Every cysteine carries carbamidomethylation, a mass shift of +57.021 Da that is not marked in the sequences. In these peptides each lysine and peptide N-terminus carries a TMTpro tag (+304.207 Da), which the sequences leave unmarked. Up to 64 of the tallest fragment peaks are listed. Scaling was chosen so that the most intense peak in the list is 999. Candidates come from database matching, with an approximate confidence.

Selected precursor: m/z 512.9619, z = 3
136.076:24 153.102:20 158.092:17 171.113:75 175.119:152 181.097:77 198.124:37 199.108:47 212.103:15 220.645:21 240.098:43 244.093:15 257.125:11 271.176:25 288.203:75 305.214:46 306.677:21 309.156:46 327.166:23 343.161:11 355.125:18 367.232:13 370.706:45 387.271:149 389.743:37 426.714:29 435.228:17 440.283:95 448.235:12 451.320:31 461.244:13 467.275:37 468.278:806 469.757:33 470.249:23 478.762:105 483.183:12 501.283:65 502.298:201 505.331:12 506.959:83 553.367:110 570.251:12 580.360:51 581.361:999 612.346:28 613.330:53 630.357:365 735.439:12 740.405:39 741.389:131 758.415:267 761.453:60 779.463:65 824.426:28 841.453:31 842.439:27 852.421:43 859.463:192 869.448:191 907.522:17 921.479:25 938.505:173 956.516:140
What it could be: {"YLPTQQDVLR": "75%", "YIPTQQDVLR": "25%"}
Leucine and isoleucine cannot be told apart here.
Precursor neutral mass: 1535.864 Da
Ions assigned, taking the likeliest candidate: 136.076 -> Imm-Y, 158.092 -> y1-NH3, 171.113 -> internal PT-CO, 175.119 -> y1, 181.097 -> internal PT-H2O, 199.108 -> internal PT, 244.093 -> internal QD, 257.125 -> internal QQ, 271.176 -> y2-NH3, 288.203 -> y2, 305.214 -> whole tag, 306.677 -> y5-H2O++, 309.156 -> internal PTQ-H2O, 327.166 -> internal PTQ, 343.161 -> internal QDV, 370.706 -> y6-H2O++, 387.271 -> y3, 440.283 -> a1, 468.278 -> b1, 469.757 -> y8-H2O++, 470.249 -> y8-NH3++, 478.762 -> y8++, 502.298 -> y4, 506.959 -> p-H2O+++, 553.367 -> a2, 570.251 -> internal PTQQD, 581.361 -> b2, 612.346 -> y5-H2O, 613.330 -> y5-NH3, 630.357 -> y5, 740.405 -> y6-H2O, 741.389 -> y6-NH3, 758.415 -> y6, 761.453 -> b4-H2O, 779.463 -> b4, 841.453 -> y7-H2O, 842.439 -> y7-NH3, 859.463 -> y7, 907.522 -> b5, 938.505 -> y8-H2O, 956.516 -> y8

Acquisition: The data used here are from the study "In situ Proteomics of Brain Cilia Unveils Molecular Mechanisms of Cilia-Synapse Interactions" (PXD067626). This one is from Mus musculus. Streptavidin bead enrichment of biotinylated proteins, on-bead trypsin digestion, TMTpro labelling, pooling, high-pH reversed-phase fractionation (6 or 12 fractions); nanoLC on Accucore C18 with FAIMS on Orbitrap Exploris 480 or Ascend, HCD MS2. The sample: extract: streptavidin-enriched biotinylated proteins; fraction: fraction 5. The proteins had been digested by trypsin. Tandem mass spectra were obtained by HCD.